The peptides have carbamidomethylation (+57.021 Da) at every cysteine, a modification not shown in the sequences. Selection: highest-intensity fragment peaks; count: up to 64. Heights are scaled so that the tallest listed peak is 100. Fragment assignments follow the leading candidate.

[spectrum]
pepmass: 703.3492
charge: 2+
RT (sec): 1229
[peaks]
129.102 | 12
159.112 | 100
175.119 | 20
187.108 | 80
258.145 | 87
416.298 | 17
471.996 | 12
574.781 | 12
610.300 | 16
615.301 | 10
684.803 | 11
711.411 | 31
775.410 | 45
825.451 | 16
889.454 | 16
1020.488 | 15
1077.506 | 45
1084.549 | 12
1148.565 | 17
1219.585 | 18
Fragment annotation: 159.112 is a2+; 175.119 is y1+; 187.108 is b2+; 258.145 is b3+; 416.298 is y3+; 574.781 is y10++; 610.300 is y11++; 711.411 is y6-CH4SO+; 775.410 is y6+; 889.454 is y7+; 1020.488 is y8+; 1077.506 is y9+; 1084.549 is y10-CH4SO+; 1148.565 is y10+; 1219.585 is y11+
Rank 1: SVAAGMNPM(ox)DLKR
Conf.: 99%
Chemical formula: C57H100N18O19S2 | Share of listed intensity explained: 90% | Cleavages seen: 8 of 12 | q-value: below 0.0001 | Protein's organism: Caulobacter vibrioides

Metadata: Organism: Caulobacter vibrioides. Conditions of this sample: strain: NA1000 derivative; material: cells; extract: anti-FLAG co-immunoprecipitation after formaldehyde crosslinking. Enzymatic digestion was performed using trypsin. Instrument and fragmentation method: Q Exactive Plus, HCD.